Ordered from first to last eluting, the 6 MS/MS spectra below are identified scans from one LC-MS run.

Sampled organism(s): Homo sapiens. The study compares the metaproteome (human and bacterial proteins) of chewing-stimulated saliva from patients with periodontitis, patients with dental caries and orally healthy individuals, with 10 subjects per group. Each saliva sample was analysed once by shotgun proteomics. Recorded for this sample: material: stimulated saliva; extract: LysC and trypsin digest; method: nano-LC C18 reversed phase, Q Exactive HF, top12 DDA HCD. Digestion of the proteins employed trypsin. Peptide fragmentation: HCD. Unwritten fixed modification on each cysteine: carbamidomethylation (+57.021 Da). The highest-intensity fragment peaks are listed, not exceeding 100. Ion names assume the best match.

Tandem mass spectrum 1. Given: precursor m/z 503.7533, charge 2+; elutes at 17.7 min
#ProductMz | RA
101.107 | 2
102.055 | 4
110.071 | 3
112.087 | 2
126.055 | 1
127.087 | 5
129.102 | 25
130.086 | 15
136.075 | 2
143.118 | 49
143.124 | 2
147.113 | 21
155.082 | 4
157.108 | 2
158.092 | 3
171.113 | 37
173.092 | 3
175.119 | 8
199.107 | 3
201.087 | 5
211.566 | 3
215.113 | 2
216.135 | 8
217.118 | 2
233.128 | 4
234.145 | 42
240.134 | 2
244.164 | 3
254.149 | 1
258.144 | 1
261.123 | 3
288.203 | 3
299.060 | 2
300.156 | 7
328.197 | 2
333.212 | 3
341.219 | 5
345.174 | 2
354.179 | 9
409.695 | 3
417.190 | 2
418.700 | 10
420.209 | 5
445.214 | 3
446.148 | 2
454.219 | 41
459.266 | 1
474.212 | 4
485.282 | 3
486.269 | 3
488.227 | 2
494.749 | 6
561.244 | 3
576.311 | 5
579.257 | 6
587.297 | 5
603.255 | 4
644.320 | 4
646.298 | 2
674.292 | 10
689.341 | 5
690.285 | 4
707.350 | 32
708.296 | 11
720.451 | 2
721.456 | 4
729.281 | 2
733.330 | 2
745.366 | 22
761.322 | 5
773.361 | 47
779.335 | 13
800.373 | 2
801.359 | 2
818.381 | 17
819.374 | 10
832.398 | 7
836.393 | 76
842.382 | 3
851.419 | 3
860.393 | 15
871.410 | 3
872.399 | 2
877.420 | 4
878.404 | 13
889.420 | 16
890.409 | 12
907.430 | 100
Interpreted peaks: 147.113 (y1 +K) | 234.145 (y2 +S) | 420.209 (y4 +GE) | 576.311 (y5 +R) | 707.350 (y6 +M) | 354.179 (y6(2+)) | 836.393 (y7 +E) | 418.700 (y7(2+)) | 907.430 (y8 +A) | 454.219 (y8(2+)) | 171.113 (b2 +VA) | 300.156 (b3 +E) | 587.297 (b5 +MR) | 644.320 (b6 +G) | 773.361 (b7 +E) | 860.393 (b8 +S) | 129.102 (y1-H2O) | 130.086 (y1-NH3) | 216.135 (y2-H2O) | 217.118 (y2-NH3) | 345.174 (y3-H2O) | 689.341 (y6-H2O) | 818.381 (y7-H2O) | 819.374 (y7-NH3) | 409.695 (y7-H2O(2+)) | 889.420 (y8-H2O) | 890.409 (y8-NH3) | 445.214 (y8-H2O(2+)) | 842.382 (b8-H2O) | 143.118 (a2) | 745.366 (a7) | 832.398 (a8) | 494.749 (precursor-H2O(2+)) | 173.092 (internal AE-CO) | 201.087 (internal AE) | 417.190 (internal EMR) | 474.212 (internal EMRG) | 488.227 (internal AEMR) | 101.107 (imm K) | 102.055 (imm E) | 112.087 (imm R-NH3)
Peptide candidates:
* VAEMRGESK [0.99]

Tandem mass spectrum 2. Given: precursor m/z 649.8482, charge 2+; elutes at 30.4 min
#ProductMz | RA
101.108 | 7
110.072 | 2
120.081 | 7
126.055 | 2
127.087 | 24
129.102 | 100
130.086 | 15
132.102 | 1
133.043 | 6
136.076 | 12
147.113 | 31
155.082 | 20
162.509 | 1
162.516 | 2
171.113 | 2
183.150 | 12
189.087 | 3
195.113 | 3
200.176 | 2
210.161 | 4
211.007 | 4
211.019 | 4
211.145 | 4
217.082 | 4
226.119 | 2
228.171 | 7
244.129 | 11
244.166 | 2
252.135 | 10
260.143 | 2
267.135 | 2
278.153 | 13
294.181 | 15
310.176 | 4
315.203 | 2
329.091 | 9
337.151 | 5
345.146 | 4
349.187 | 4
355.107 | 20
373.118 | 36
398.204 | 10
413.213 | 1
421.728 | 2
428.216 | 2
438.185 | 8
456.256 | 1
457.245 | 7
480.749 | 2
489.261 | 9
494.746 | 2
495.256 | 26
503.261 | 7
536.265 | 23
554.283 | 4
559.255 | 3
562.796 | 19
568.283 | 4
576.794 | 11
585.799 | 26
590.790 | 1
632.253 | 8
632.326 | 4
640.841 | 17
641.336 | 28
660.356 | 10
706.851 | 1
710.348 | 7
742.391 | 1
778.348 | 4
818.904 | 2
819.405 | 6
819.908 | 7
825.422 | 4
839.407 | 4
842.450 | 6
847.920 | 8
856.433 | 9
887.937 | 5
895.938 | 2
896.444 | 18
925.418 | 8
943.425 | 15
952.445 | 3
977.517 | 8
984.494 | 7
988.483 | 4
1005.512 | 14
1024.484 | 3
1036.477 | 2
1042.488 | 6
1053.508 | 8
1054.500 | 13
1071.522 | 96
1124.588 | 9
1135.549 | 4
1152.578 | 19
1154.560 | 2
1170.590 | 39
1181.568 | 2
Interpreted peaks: 147.113 (y1 +K) | 294.181 (y2 +F) | 457.245 (y3 +Y) | 742.391 (y5 +RE) | 856.433 (y6 +N) | 984.494 (y7 +Q) | 1071.522 (y8 +S) | 536.265 (y8(2+)) | 1170.590 (y9 +V) | 585.799 (y9(2+)) | 228.171 (b2 +KV) | 315.203 (b3 +S) | 842.450 (b7) | 421.728 (b7(2+)) | 1005.512 (b8 +Y) | 503.261 (b8(2+)) | 1152.578 (b9 +F) | 576.794 (b9(2+)) | 129.102 (y1-H2O) | 130.086 (y1-NH3) | 568.283 (y4-H2O) | 839.407 (y6-NH3) | 1053.508 (y8-H2O) | 1054.500 (y8-NH3) | 210.161 (b2-H2O) | 211.145 (b2-NH3) | 825.422 (b7-NH3) | 413.213 (b7-NH3(2+)) | 988.483 (b8-NH3) | 494.746 (b8-NH3(2+)) | 1135.549 (b9-NH3) | 101.108 (a1) | 200.176 (a2) | 977.517 (a8) | 1124.588 (a9) | 640.841 (precursor-H2O(2+)) | 641.336 (precursor-NH3(2+)) | 120.081 (imm F) | 136.076 (imm Y)
Peptide candidates:
* KVSQNREYFK [0.99]

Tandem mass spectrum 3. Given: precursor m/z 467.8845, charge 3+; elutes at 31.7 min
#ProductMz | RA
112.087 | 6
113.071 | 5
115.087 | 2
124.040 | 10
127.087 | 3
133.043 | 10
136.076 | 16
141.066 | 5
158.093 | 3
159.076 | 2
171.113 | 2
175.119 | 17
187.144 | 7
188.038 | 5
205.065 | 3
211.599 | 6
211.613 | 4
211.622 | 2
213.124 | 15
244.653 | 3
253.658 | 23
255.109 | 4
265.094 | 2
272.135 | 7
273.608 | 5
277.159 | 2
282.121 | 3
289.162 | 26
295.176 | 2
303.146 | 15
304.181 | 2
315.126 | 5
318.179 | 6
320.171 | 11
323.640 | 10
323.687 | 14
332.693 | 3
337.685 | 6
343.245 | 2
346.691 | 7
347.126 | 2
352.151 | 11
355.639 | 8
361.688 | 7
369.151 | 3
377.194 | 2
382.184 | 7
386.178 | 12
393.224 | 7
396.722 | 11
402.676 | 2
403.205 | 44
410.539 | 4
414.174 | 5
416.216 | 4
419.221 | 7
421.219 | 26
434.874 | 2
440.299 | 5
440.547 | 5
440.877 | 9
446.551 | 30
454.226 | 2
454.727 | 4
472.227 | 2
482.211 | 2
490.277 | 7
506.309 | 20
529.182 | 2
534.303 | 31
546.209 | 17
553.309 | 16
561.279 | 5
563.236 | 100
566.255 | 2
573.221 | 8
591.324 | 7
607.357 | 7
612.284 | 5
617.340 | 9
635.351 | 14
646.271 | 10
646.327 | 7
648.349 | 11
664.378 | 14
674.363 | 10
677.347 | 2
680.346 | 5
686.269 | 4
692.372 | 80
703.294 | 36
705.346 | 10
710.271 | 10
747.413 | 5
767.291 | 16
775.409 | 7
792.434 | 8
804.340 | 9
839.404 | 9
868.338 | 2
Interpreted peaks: 175.119 (y1 +R) | 289.162 (y2 +N) | 403.205 (y3 +N) | 563.236 (y4 +C) | 282.121 (y4(2+)) | 710.271 (y5 +M(+15.99)) | 355.639 (y5(2+)) | 767.291 (y6 +G) | 868.338 (y7 +T) | 320.171 (b2 +YR) | 421.219 (b3 +T) | 534.303 (b4 +I) | 635.351 (b5 +T) | 318.179 (b5(2+)) | 692.372 (b6 +G) | 346.691 (b6(2+)) | 839.404 (b7 +M(+15.99)) | 158.093 (y1-NH3) | 272.135 (y2-NH3) | 386.178 (y3-NH3) | 546.209 (y4-NH3) | 273.608 (y4-NH3(2+)) | 646.271 (y5-CH4SO) | 323.640 (y5-CH4SO(2+)) | 347.126 (y5-NH3(2+)) | 703.294 (y6-CH4SO) | 804.340 (y7-CH4SO) | 482.211 (y8-H2O(2+)) | 303.146 (b2-NH3) | 617.340 (b5-H2O) | 674.363 (b6-H2O) | 337.685 (b6-H2O(2+)) | 775.409 (b7-CH4SO) | 393.224 (a3) | 506.309 (a4) | 607.357 (a5) | 664.378 (a6) | 446.551 (precursor-CH4SO(3+)) | 141.066 (internal TG-H2O) | 159.076 (internal TG) | 205.065 (internal GM(+15.99)) | 112.087 (imm R-NH3) | 133.043 (imm C(cam)) | 136.076 (imm Y)
Peptide candidates:
* YRTITGM(+15.99)CNNR [0.99]

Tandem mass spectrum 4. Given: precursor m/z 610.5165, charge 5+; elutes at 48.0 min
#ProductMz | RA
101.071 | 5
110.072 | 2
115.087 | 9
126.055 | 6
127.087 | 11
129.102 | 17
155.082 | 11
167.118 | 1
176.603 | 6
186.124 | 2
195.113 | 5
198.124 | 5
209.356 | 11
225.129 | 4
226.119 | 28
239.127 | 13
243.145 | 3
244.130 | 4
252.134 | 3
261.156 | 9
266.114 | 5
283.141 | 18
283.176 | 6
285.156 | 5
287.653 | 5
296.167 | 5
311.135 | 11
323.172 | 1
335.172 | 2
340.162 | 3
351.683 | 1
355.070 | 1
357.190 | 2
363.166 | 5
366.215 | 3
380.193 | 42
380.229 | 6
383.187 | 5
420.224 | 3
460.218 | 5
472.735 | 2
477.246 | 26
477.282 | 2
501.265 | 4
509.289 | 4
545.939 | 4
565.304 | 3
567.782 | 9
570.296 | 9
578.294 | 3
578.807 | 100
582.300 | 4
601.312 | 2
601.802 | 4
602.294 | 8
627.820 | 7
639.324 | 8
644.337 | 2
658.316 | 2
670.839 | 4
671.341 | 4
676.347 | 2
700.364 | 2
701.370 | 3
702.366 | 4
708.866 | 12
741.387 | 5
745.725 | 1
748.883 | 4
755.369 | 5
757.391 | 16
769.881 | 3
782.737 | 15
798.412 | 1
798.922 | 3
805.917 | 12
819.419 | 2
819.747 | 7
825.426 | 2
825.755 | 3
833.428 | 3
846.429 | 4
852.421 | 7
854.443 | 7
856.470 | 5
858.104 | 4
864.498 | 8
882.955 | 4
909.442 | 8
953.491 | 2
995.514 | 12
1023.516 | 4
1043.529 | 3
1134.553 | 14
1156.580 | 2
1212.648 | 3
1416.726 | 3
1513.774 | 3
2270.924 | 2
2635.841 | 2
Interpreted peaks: 261.156 (y2 +NK) | 658.316 (y6) | 755.369 (y7 +P) | 852.421 (y8 +P) | 909.442 (y9 +G) | 1134.553 (y11 +PQ) | 567.782 (y11(2+)) | 1416.726 (y14 +PGK) | 708.866 (y14(2+)) | 1513.774 (y15 +P) | 757.391 (y15(2+)) | 805.917 (y16(2+) +P) | 854.443 (y17(2+) +P) | 882.955 (y18(2+) +G) | 995.514 (y20(2+) +PQ) | 782.737 (y24(3+)) | 825.426 (y25(3+) +Q) | 226.119 (b2 +PQ) | 283.141 (b3 +G) | 380.193 (b4 +P) | 477.246 (b5 +P) | 578.294 (b12(2+)) | 670.839 (b14(2+) +QG) | 129.102 (y1-H2O) | 243.145 (y2-H2O) | 244.130 (y2-NH3) | 748.883 (y15-NH3(2+)) | 266.114 (b3-NH3) | 363.166 (b4-NH3) | 460.218 (b5-NH3) | 198.124 (a2) | 127.087 (internal GP-CO) | 155.082 (internal GP) | 167.118 (internal PP-CO) | 186.124 (internal GK) | 195.113 (internal PP) | 252.134 (internal GPP) | 283.176 (internal PGK) | 323.172 (internal PPQ) | 340.162 (internal PQGG) | 357.190 (internal GGNK) | 380.229 (internal PPGK) | 420.224 (internal PPPQ) | 477.282 (internal PPPGK) | 582.300 (internal PQGGNK) | 101.071 (imm Q) | 671.341 (b14(2+) 13C) | 825.755 (y25(3+) 13C)
Peptide candidates:
* PQGPPPQGGNKPQGPPPPGKPQGPPPQGDNK at M+1 [0.90]

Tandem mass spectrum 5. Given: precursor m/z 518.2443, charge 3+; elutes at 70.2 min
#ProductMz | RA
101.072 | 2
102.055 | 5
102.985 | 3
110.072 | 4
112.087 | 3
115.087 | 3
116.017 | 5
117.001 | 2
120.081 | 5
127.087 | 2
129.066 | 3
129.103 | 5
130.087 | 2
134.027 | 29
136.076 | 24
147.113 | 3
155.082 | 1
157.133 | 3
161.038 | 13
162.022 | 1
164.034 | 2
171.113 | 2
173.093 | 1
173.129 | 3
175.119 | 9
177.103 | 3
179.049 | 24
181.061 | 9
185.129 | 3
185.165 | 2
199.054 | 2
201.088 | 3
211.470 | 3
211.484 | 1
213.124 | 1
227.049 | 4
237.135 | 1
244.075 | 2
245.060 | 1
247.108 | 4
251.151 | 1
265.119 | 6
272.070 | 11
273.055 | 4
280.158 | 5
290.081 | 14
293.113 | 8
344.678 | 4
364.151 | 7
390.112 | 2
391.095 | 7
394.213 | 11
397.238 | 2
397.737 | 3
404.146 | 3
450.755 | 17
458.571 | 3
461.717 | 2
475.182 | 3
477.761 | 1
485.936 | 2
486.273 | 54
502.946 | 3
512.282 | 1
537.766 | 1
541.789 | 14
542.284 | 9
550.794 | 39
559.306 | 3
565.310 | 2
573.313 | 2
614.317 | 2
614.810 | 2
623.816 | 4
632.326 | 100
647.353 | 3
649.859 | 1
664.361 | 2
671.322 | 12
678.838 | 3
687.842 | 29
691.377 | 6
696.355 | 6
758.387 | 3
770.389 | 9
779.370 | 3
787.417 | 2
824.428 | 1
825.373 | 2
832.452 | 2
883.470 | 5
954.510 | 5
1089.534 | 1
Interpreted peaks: 175.119 (y1 +R) | 559.306 (y4 +NNR) | 280.158 (y4(2+)) | 344.678 (y5(2+) +E) | 787.417 (y6 +V) | 394.213 (y6(2+)) | 450.755 (y7(2+) +L) | 486.273 (y8(2+) +A) | 550.794 (y9(2+) +E) | 632.326 (y10(2+) +Y) | 290.081 (b2 +CQ(+0.98)) | 542.284 (y4-NH3) | 671.322 (y5-NH3) | 770.389 (y6-NH3) | 883.470 (y7-NH3) | 954.510 (y8-NH3) | 477.761 (y8-NH3(2+)) | 541.789 (y9-H2O(2+)) | 623.816 (y10-NH3(2+)) | 687.842 (y11-H2O(2+)) | 272.070 (b2-H2O) | 273.055 (b2-NH3) | 157.133 (internal AL-CO) | 173.093 (internal EA-CO) | 185.129 (internal AL) | 201.088 (internal EA) | 265.119 (internal Q(+0.98)Y-CO) | 293.113 (internal Q(+0.98)Y) | 364.151 (internal YEA) | 102.055 (imm E) | 112.087 (imm R-NH3) | 136.076 (imm Y)
Peptide candidates:
* CQ(+0.98)YEALVENNRR [0.99]

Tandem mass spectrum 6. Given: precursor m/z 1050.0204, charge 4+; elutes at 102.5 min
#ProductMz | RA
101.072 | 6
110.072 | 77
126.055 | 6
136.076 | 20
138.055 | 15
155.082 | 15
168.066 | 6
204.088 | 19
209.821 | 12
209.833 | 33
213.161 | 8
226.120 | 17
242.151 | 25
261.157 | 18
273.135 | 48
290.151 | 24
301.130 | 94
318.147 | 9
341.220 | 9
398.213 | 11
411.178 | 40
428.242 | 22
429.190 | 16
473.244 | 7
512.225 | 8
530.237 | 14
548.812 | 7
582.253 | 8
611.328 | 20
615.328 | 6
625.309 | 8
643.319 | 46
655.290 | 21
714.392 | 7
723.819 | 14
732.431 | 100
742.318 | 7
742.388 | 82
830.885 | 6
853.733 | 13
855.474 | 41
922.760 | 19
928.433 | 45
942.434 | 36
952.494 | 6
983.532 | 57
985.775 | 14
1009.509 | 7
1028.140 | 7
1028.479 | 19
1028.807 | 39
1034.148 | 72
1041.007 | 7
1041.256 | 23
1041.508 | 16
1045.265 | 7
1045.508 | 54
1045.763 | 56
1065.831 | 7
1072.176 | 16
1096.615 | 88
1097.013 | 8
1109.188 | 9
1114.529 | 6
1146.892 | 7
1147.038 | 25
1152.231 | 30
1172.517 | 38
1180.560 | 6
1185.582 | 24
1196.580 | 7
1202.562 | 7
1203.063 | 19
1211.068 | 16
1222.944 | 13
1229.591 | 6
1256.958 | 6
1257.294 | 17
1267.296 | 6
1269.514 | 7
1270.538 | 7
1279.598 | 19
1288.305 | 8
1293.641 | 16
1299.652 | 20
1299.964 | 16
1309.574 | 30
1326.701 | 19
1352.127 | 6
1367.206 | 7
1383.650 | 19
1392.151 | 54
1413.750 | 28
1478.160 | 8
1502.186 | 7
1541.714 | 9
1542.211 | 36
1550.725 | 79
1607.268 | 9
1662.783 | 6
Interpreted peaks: 261.157 (y2 +NK) | 398.213 (y3 +H) | 611.328 (y5 +VN) | 1172.517 (y10) | 1309.574 (y11 +H) | 655.290 (y11(2+)) | 723.819 (y12(2+) +H) | 830.885 (y14(2+) +IT) | 1147.038 (y20(2+)) | 1211.068 (y21(2+) +Q) | 1279.598 (y22(2+) +H) | 1392.151 (y24(2+) +PQ) | 928.433 (y24(3+)) | 1502.186 (y26(2+) +GY) | 1550.725 (y27(2+) +P) | 1034.148 (y27(3+)) | 1607.268 (y28(2+) +L) | 1114.529 (y29(3+) +Q) | 1152.231 (y30(3+) +I) | 1222.944 (y32(3+) +LV) | 301.130 (b2 +HY) | 429.190 (b3 +Q) | 530.237 (b4 +T) | 643.319 (b5 +L) | 742.388 (b6 +V) | 855.474 (b7 +I) | 428.242 (b7(2+)) | 983.532 (b8 +Q) | 1096.615 (b9 +L) | 548.812 (b9(2+)) | 1413.750 (b12 +PGY) | 952.494 (b16(2+)) | 1202.562 (y21-NH3(2+)) | 1383.650 (y24-NH3(2+)) | 1541.714 (y27-H2O(2+)) | 1542.211 (y27-NH3(2+)) | 411.178 (b3-H2O) | 512.225 (b4-H2O) | 625.309 (b5-H2O) | 1367.206 (b24-NH3(2+)) | 273.135 (a2) | 615.328 (a5) | 714.392 (a6) | 1045.265 (precursor-H2O(4+)) | 1045.508 (precursor-NH3(4+)) | 155.082 (internal PG) | 213.161 (internal LV) | 226.120 (internal PQ) | 242.151 (internal IQ) | 318.147 (internal PGY) | 341.220 (internal VIQ) | 101.072 (imm Q) | 110.072 (imm H) | 136.076 (imm Y) | 1045.763 (precursor-NH3(4+) 13C) | 1203.063 (y21-NH3(2+) 13C)
Peptide candidates:
* HYQTLVIQLPGYPQHQTVTTTEITHHGTCQDVNHNK at M+1 [0.90]